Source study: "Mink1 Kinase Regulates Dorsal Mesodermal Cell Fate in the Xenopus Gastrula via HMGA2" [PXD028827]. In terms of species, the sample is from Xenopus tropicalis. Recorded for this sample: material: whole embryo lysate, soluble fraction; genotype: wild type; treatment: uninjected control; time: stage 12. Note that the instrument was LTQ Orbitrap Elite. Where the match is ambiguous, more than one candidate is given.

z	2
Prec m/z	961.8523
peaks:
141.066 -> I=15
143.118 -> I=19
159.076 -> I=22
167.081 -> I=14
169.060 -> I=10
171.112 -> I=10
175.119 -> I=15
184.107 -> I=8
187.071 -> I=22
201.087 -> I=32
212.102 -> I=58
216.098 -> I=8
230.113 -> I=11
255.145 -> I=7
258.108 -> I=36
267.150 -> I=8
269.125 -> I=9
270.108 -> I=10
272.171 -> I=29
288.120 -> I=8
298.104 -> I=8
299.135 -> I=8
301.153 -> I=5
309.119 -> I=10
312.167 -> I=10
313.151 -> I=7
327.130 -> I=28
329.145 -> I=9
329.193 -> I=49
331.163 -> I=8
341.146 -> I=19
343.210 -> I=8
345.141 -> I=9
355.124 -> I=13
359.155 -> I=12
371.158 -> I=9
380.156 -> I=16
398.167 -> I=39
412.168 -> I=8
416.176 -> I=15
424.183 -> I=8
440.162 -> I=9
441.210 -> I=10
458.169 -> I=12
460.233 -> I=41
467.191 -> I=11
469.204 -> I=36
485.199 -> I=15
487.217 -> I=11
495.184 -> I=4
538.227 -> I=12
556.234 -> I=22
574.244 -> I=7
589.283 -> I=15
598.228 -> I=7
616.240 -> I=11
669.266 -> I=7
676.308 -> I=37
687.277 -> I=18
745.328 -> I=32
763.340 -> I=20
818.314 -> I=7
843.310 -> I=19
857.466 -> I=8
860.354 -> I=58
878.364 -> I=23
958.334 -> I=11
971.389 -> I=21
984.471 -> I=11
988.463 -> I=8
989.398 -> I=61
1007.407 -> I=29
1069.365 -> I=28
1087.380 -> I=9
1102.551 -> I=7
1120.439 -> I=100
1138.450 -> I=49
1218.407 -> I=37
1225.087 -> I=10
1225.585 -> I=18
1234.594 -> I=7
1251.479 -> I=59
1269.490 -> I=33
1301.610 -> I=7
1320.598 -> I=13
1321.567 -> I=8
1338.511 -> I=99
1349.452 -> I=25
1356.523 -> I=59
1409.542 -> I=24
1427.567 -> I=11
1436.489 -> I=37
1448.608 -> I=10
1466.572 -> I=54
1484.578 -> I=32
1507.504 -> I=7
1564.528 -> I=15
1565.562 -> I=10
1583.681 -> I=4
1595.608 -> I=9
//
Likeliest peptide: ASAEGASMMEDS(+79.97)SEMGPR, strong; else ASAEGASMMEDSS(+79.97)EMGPR, very weak
PTMs: phosphorylation on S12 | Intensity explained: 66% | Backbone bonds with an ion: 16 of 17 | Order taken from the database: A1-S2
Fragment ions under the best match:
141.066: b2-H2O
159.076: b2
169.060: internal EG-H2O
175.119: y1
187.071: internal EG
201.087: internal AE
212.102: b3-H2O
216.098: internal GAS
230.113: b3
255.145: y2-NH3
258.108: internal AEG
270.108: internal SAE-H2O
272.171: y2
288.120: internal SAE
312.167: y3-NH3
329.145: internal AEGA
329.193: y3
331.163: a4
341.146: b4-H2O
345.141: internal SAEG
359.155: b4
398.167: b5-H2O
416.176: b5
460.233: y4
469.204: b6-H2O
487.217: b6
556.234: b7-H2O
574.244: b7
589.283: y5
676.308: y6
687.277: b8-H2O
745.328: y7-H3PO4
818.314: b9-H2O
843.310: y7
860.354: y8-H3PO4
958.334: y8
989.398: y9-H3PO4
1069.365: y9-H2O
1087.380: y9
1120.439: y10-H3PO4
1218.407: y10
1251.479: y11-H3PO4
1338.511: y12-H3PO4
1349.452: y11
1409.542: y13-H3PO4
1436.489: y12
1466.572: y14-H3PO4
1507.504: y13
1564.528: y14
1595.608: y15-H3PO4